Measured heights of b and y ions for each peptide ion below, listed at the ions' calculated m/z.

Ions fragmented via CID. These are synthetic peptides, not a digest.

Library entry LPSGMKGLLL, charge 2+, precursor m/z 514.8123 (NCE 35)
(211.144, 77) b2
(245.186, 77) y2
(272.197, 4) y5^2
(298.176, 20) b3
(307.670, 5) b6^2
(336.181, 3) b7^2
(355.198, 31) b4
(358.270, 9) y3
(366.228, 14) y7^2
(392.723, 56) b8^2
(409.744, 29) y8^2
(415.292, 14) y4
(449.265, 432) b9^2
(458.270, 999) y9^2
(486.238, 171) b5
(543.386, 29) y5
(614.333, 29) b6
(671.354, 18) b7
(674.427, 24) y6
(731.448, 60) y7
(784.439, 185) b8
(818.480, 231) y8
(897.523, 286) b9
(915.533, 55) y9

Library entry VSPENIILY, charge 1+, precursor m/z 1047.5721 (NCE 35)
(408.249, 5) y3
(413.203, 9) b4
(521.333, 15) y4
(527.246, 17) b5
(635.376, 23) y5
(640.330, 271) b6
(753.414, 614) b7
(764.419, 9) y6
(861.472, 333) y7
(866.498, 999) b8
(948.504, 9) y8

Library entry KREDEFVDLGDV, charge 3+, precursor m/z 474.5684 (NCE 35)
(143.105, 1) b2^2
(207.627, 1) b3^2
(233.113, 59) y2
(265.140, 5) b4^2
(285.203, 3) b2
(290.135, 18) y3
(329.661, 7) b5^2
(403.196, 32) b6^2
(403.219, 32) y4
(414.246, 7) b3
(452.730, 52) b7^2
(518.246, 18) y5
(529.273, 7) b4
(566.785, 175) b9^2
(595.296, 272) b10^2
(617.314, 8) y6
(647.302, 9) y11^2
(652.810, 999) b11^2
(658.315, 5) b5
(764.383, 2) y7
(805.384, 1) b6
(893.425, 1) y8
(904.452, 1) b7
(1019.479, 1) b8
(1132.563, 1) b9

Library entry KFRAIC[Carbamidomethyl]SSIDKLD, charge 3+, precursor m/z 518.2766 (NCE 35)
(188.116, 1) y3^2
(247.129, 206) y2
(252.158, 5) b4^2
(276.171, 29) b2
(302.171, 24) y5^2
(308.700, 95) b5^2
(345.687, 24) y6^2
(375.224, 214) y3
(388.715, 258) b6^2
(389.203, 258) y7^2
(432.231, 225) b7^2
(432.272, 225) b3
(469.218, 180) y8^2
(475.747, 324) b8^2
(490.251, 366) y4
(503.309, 77) b4
(532.289, 218) b9^2
(561.279, 15) y10^2
(589.803, 424) b10^2
(603.335, 263) y5
(616.393, 103) b5
(639.330, 85) y11^2
(653.850, 999) b11^2
(690.367, 244) y6
(710.392, 300) b12^2
(712.864, 958) y12^2
(776.424, 65) b6
(777.399, 338) y7
(863.456, 13) b7
(937.430, 66) y8
(950.488, 15) b8
(1050.514, 45) y9
(1063.572, 31) b9
(1121.551, 2) y10
(1178.599, 57) b10

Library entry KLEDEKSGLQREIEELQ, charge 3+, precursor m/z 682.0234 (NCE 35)
(242.186, 8) b2
(260.160, 7) y2
(308.153, 2) b5^2
(371.229, 12) b3
(372.200, 24) b6^2
(389.203, 4) y3
(415.716, 4) b7^2
(444.227, 1) b8^2
(486.256, 67) b4
(500.769, 17) b9^2
(518.246, 6) y4
(522.770, 2) y8^2
(564.798, 12) b10^2
(579.312, 5) y9^2
(607.822, 7) y10^2
(615.298, 29) b5
(631.330, 4) y5
(642.849, 33) b11^2
(651.338, 11) y11^2
(707.370, 51) b12^2
(715.386, 10) y12^2
(743.393, 24) b6
(760.372, 3) y6
(763.912, 84) b13^2
(779.907, 66) y13^2
(828.434, 215) b14^2
(830.425, 10) b7
(837.421, 9) y14^2
(887.447, 5) b8
(892.955, 638) b15^2
(901.942, 38) y15^2
(916.473, 4) y7
(949.497, 999) b16^2
(958.484, 145) y16^2
(1000.531, 4) b9
(1044.532, 3) y8
(1128.589, 1) b10
(1157.616, 2) y9
(1214.638, 1) y10
(1284.691, 4) b11
(1301.670, 2) y11
(1413.733, 3) b12

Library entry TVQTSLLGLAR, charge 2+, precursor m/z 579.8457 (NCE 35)
(175.119, 17) y1
(201.123, 86) b2
(246.156, 157) y2
(265.176, 1) y5^2
(321.719, 3) y6^2
(329.182, 72) b3
(359.240, 110) y3
(365.235, 4) y7^2
(416.262, 660) y4
(430.230, 120) b4
(479.788, 999) y9^2
(517.262, 60) b5
(529.322, 317) y10^2
(529.346, 317) y5
(630.346, 124) b6
(642.430, 201) y6
(729.462, 165) y7
(743.430, 272) b7
(800.451, 73) b8
(830.509, 321) y8
(913.535, 132) b9
(958.568, 410) y9
(984.572, 54) b10
(1057.636, 1) y10

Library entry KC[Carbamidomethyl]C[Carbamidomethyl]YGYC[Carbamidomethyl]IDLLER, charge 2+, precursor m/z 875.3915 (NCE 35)
(289.133, 53) b2
(304.162, 74) y2
(417.246, 152) y3
(449.164, 49) b3
(459.739, 8) y7^2
(496.675, 5) b7^2
(530.330, 823) y4
(541.271, 36) y8^2
(553.217, 1) b8^2
(612.227, 63) b4
(645.357, 327) y5
(651.313, 26) y10^2
(667.272, 2) b10^2
(669.248, 55) b5
(723.814, 19) b11^2
(731.329, 17) y11^2
(758.441, 201) y6
(811.344, 517) y12^2
(832.312, 191) b6
(918.471, 645) y7
(992.342, 70) b7
(1081.535, 353) y8
(1105.426, 136) b8
(1138.556, 999) y9
(1220.453, 641) b9
(1301.620, 639) y10
(1333.537, 84) b10
(1446.621, 91) b11
(1461.650, 583) y11
(1575.664, 146) b12
(1621.681, 355) y12

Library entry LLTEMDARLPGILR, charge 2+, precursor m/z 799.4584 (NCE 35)
(227.175, 5) b2
(288.203, 13) y2
(328.223, 13) b3
(401.287, 14) y3
(448.295, 999) y8^2
(457.266, 26) b4
(458.309, 22) y4
(505.809, 26) y9^2
(522.281, 6) b9^2
(555.361, 321) y5
(571.329, 188) y10^2
(588.306, 9) b5
(599.318, 27) b11^2
(635.850, 20) y11^2
(655.860, 21) b12^2
(668.445, 195) y6
(686.374, 77) y12^2
(703.333, 45) b6
(712.403, 9) b13^2
(742.916, 22) y13^2
(774.370, 17) b7
(824.547, 7) y7
(895.584, 134) y8
(930.471, 148) b8
(1010.611, 23) y9
(1043.555, 135) b9
(1140.608, 6) b10
(1141.651, 11) y10
(1197.630, 33) b11
(1270.694, 4) y11
(1310.714, 78) b12
(1371.741, 4) y12
(1423.798, 172) b13

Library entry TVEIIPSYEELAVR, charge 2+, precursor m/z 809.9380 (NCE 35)
(274.187, 4) y2
(330.166, 60) b3
(345.224, 6) y3
(440.232, 2) y7^2
(443.250, 170) b4
(458.309, 5) y4
(532.275, 38) y9^2
(556.334, 182) b5
(587.351, 6) y5
(588.817, 12) y10^2
(645.359, 1) y11^2
(653.387, 9) b6
(709.880, 65) y12^2
(716.394, 16) y6
(740.419, 2) b7
(759.414, 2) y13^2
(879.457, 8) y7
(903.482, 7) b8
(966.489, 22) y8
(1032.525, 3) b9
(1063.542, 999) y9
(1161.567, 4) b10
(1176.626, 119) y10
(1274.651, 7) b11
(1289.710, 30) y11
(1345.689, 5) b12
(1418.753, 17) y12
(1444.757, 6) b13

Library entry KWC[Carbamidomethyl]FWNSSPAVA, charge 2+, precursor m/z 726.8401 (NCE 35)
(260.160, 2) y3
(315.182, 13) b2
(357.213, 110) y4
(444.245, 28) y5
(475.212, 33) b3
(505.221, 8) b7^2
(531.277, 20) y6
(548.737, 10) b8^2
(597.263, 33) b9^2
(622.281, 86) b4
(632.782, 131) b10^2
(645.320, 60) y7
(682.316, 999) b11^2
(808.360, 105) b5
(831.400, 34) y8
(922.403, 48) b6
(978.468, 23) y9
(1009.435, 57) b7
(1096.467, 224) b8
(1138.499, 20) y10
(1193.520, 8) b9
(1264.557, 77) b10
(1324.578, 2) y11
(1363.625, 1) b11

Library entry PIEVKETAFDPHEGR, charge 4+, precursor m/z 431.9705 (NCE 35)
(166.752, 1) y4^3
(175.119, 2) y1
(181.095, 1) y3^2
(199.103, 1) y5^3
(211.144, 17) b2
(232.140, 8) y2
(237.445, 1) y6^3
(249.625, 32) y4^2
(284.179, 2) b5^2
(286.468, 1) y7^3
(298.151, 999) y5^2
(310.147, 1) y8^3
(340.187, 12) b3
(348.700, 4) b6^2
(355.664, 4) y6^2
(361.183, 27) y3
(386.844, 2) y10^3
(399.224, 4) b7^2
(434.742, 1) b8^2
(439.255, 9) b4
(455.566, 2) b12^3
(462.565, 8) y12^3
(464.717, 2) y8^2
(498.242, 13) y4
(498.581, 13) b13^3
(505.579, 11) y13^3
(508.277, 11) b9^2
(515.241, 4) y9^2
(517.588, 3) b14^3
(543.274, 12) y14^3
(565.790, 913) b10^2
(567.350, 30) b5
(579.762, 3) y10^2
(595.295, 1) y5
(643.810, 1) y11^2
(693.344, 3) y12^2
(696.393, 1) b6
(710.322, 1) y6
(797.440, 2) b7
(814.407, 1) y14^2
(857.390, 1) y7
(868.477, 3) b8
(1029.475, 1) y9

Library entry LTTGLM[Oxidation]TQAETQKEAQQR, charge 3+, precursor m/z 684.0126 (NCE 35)
(215.139, 35) b2
(216.122, 6) y3^2
(303.178, 3) y2
(316.162, 1) y5^2
(316.187, 1) b3
(373.208, 15) b4
(380.209, 7) y6^2
(431.236, 6) y3
(444.238, 8) y7^2
(486.292, 40) b5
(494.762, 50) y8^2
(502.273, 24) y4
(559.283, 65) y9^2
(631.316, 33) y5
(633.328, 20) b6
(658.831, 38) y11^2
(709.355, 185) y12^2
(710.361, 20) b13^2
(734.375, 7) b7
(759.411, 7) y6
(774.882, 25) b14^2
(782.873, 415) y13^2
(810.401, 10) b15^2
(862.434, 11) b8
(867.926, 419) y15^2
(874.430, 5) b16^2
(887.469, 11) y7
(918.449, 999) y16^2
(933.471, 10) b9
(938.459, 4) b17^2
(968.973, 98) y17^2
(988.517, 1) y8
(1062.514, 6) b10
(1163.561, 2) b11
(1291.620, 2) b12
(1419.715, 1) b13

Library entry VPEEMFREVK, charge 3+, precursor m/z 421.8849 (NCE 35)
(147.113, 5) y1
(188.116, 1) y3^2
(197.128, 11) b2
(246.181, 55) y2
(266.166, 2) y4^2
(326.171, 4) b3
(339.700, 4) y5^2
(375.224, 1) y3
(405.221, 9) y6^2
(445.215, 3) b7^2
(455.214, 2) b4
(469.742, 17) y7^2
(509.737, 91) b8^2
(534.263, 173) y8^2
(559.271, 7) b9^2
(582.790, 999) y9^2
(586.254, 2) b5
(678.393, 1) y5
(733.323, 1) b6
(809.434, 1) y6
(938.476, 2) y7
(1018.466, 4) b8

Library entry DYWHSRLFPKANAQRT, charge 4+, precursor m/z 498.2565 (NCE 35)
(159.092, 364) immonium W
(202.616, 13) y3^2
(238.135, 37) y4^2
(263.484, 42) y7^3
(276.167, 96) y2
(279.098, 420) b2
(282.461, 14) b6^3
(295.156, 73) y5^2
(301.622, 36) b4^2
(320.156, 16) b7^3
(330.675, 111) y6^2
(382.552, 260) y10^3
(401.530, 125) b9^3
(404.225, 401) y3
(423.188, 474) b6^2
(443.249, 977) y8^2
(444.228, 640) b10^3
(465.177, 999) b3
(467.907, 183) b11^3
(475.262, 882) y4
(479.730, 222) b7^2
(529.600, 52) b13^3
(553.264, 655) b8^2
(573.325, 753) y10^2
(589.305, 669) y5
(601.791, 553) b9^2
(602.236, 553) b4
(624.320, 241) b15^3
(625.664, 372) y15^3
(651.375, 53) y11^2
(660.342, 771) y6
(665.838, 408) b10^2
(689.268, 133) b5
(694.891, 354) y12^2
(701.357, 235) b11^2
(758.378, 19) b12^2
(763.421, 199) y13^2
(788.437, 93) y7
(845.369, 17) b6
(856.461, 2) y14^2
(885.490, 95) y8
(935.977, 1) b15^2
(958.453, 34) b7
(1032.558, 5) y9
(1105.521, 112) b8
(1145.643, 2) y10
(1202.574, 2) b9
(1330.669, 1) b10